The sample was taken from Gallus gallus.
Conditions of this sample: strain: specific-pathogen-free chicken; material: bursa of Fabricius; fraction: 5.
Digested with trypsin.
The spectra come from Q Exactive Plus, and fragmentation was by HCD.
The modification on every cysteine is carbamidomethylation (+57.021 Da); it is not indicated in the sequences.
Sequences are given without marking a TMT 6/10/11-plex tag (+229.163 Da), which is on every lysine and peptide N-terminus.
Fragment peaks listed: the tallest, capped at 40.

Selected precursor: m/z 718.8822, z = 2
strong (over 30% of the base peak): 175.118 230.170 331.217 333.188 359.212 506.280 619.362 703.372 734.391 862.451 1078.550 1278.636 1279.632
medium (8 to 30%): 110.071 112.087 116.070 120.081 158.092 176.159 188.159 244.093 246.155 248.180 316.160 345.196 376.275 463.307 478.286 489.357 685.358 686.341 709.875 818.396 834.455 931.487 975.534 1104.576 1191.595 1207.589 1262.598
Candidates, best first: {"EFLDQLESAR": "firm, 99%"}
PTMs: only the fixed ones | Theoretical neutral mass: 1435.7510 Da | Precursor mass error: -0.8 ppm | Explained intensity: 76% | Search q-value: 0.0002
Ions assigned: 112.087 imm R-NH3, 120.081 imm F, 158.092 y_1-NH3, 175.118 y_1, 230.170 intact tag, 244.093 internal DQ, 246.155 y_2, 316.160 y_3-NH3, 331.217 a_1, 333.188 y_3, 359.212 b_1, 478.286 a_2, 506.280 b_2, 619.362 b_3, 685.358 y_6-H2O, 686.341 y_6-NH3, 703.372 y_6, 709.875 p-H2O^2, 734.391 b_4, 818.396 y_7, 834.455 a_5, 862.451 b_5, 931.487 y_8, 975.534 b_6, 1078.550 y_9, 1104.576 b_7